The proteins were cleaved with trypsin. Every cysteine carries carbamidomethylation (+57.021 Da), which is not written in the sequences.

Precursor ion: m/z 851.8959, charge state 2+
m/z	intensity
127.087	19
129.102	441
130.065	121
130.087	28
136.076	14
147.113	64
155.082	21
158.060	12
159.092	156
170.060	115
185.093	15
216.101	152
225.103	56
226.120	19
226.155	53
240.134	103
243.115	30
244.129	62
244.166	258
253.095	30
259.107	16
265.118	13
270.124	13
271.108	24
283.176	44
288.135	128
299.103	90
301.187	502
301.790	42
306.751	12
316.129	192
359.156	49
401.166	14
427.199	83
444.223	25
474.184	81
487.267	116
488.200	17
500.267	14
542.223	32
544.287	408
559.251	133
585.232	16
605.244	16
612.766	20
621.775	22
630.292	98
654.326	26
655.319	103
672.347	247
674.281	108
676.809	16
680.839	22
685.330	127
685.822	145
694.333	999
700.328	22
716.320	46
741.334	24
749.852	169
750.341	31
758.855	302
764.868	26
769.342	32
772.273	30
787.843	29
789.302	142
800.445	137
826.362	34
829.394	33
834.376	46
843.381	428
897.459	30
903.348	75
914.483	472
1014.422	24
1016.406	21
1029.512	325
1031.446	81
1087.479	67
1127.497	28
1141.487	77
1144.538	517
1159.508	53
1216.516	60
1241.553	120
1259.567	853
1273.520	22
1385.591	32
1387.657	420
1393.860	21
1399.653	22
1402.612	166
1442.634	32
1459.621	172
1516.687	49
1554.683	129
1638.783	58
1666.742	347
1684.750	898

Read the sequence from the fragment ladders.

A precursor at m/z 851.8959 with charge 2+ means a neutral mass of 1701.777 Da.

With water plus a proton (19.018) as the starting point, the y ladder from the C-terminus reads:
y1 147.113: +128.095 = K
y2 244.166: +97.053 = P
y3 301.187: +57.021 = G
y4 487.267: +186.080 = W
y5 544.287: +57.020 = G
y6 672.347: +128.060 = Q
y7 800.445: +128.098 = K
y8 914.483: +114.038 = N
y9 1029.512: +115.029 = D
y10 1144.538: +115.026 = D
y11 1259.567: +115.029 = D
y12 1387.657: +128.090 = K
y13 1516.687: +129.030 = E
The gap from the last y ion to the whole peptide (MH+) is 186.10, which corresponds to W

b ladder (N-terminus first), start = proton (1.007):
b2 316.129: +315.122 = possibly E + W
b3 444.223: +128.094 = K
b4 559.251: +115.028 = D
b5 674.281: +115.030 = D
b6 789.302: +115.021 = D
b7 903.348: +114.046 = N
b8 1031.446: +128.098 = K
b9 1159.508: +128.062 = Q
b10 1216.516: +57.008 = G
b11 1402.612: +186.096 = W
b12 1459.621: +57.009 = G
What is left from the last b ion to MH+ less water: 225.15 = possibly K + P

The matched peptide reads WEKDDDNKQGWGPK and has a calculated mass of 1701.775 Da.

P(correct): 0.99
Peak labels:
- 127.087: int GP-28
- 129.102: y1-18
- 130.087: y1-17
- 147.113: y1
- 155.082: int GP
- 159.092: W immonium
- 226.155: y2-18
- 244.129: int KD
- 244.166: y2
- 283.176: y3-18
- 288.135: a2
- 301.187: y3
- 316.129: b2
- 359.156: int KDD
- 427.199: b3-17
- 444.223: b3
- 474.184: int KDDD
- 487.267: y4
- 488.200: int EKDD
- 542.223: b4-17
- 544.287: y5
- 559.251: b4
- 621.775: y11-17(2+)
- 630.292: y11(2+)
- 655.319: y6-17
- 672.347: y6
- 674.281: b5
- 685.330: y12-18(2+)
- 685.822: y12-17(2+)
- 694.333: y12(2+)
- 749.852: y13-18(2+)
- 750.341: y13-17(2+)
- 758.855: y13(2+)
- 772.273: b6-17
- 789.302: b6
- 800.445: y7
- 843.381: p-17(2+)
- 897.459: y8-17
- 903.348: b7
- 914.483: y8
- 1014.422: b8-17
- 1029.512: y9
- 1031.446: b8
- 1141.487: b9-18
- 1144.538: y10
- 1159.508: b9
- 1216.516: b10
- 1241.553: y11-18
- 1259.567: y11
- 1385.591: b11-17
- 1387.657: y12
- 1402.612: b11
- 1459.621: b12
- 1516.687: y13